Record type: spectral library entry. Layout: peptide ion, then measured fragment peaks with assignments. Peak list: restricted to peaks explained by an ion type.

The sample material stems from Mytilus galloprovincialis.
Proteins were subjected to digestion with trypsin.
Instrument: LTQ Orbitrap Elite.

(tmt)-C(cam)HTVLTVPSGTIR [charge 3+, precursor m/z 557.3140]
110.071;0.366 "imm. H", 112.087;0.035 "imm. R-NH3",
169.133;0.035 "int VP-CO", 175.119;0.233 "y1",
197.128;0.045 "int VP", 213.159;0.034 "int VL",
215.138;0.044 "int LT", 230.170;0.667 "tag ion",
242.113;0.041 "int PSG", 264.134;0.033 "b2++",
271.176;0.041 "y2-NH3", 314.657;0.076 "b3++",
343.161;0.138 "int PSGT", 362.205;0.049 "a1",
390.200;0.112 "b1", 446.272;0.060 "y4",
499.266;0.069 "a2", 527.259;0.301 "b2",
533.304;0.174 "y5", 610.297;0.122 "b3-H2O",
612.344;0.040 "y6-H2O", 613.329;0.150 "y6-NH3",
628.307;0.253 "b3", 630.355;1.000 "y6",
699.377;0.043 "a4", 709.365;0.041 "b4-H2O",
727.375;0.195 "b4", 729.424;0.098 "y7",
830.473;0.235 "y8", 840.454;0.082 "b5",
923.491;0.069 "b6-H2O", 943.556;0.153 "y9"
Est. probability: 99%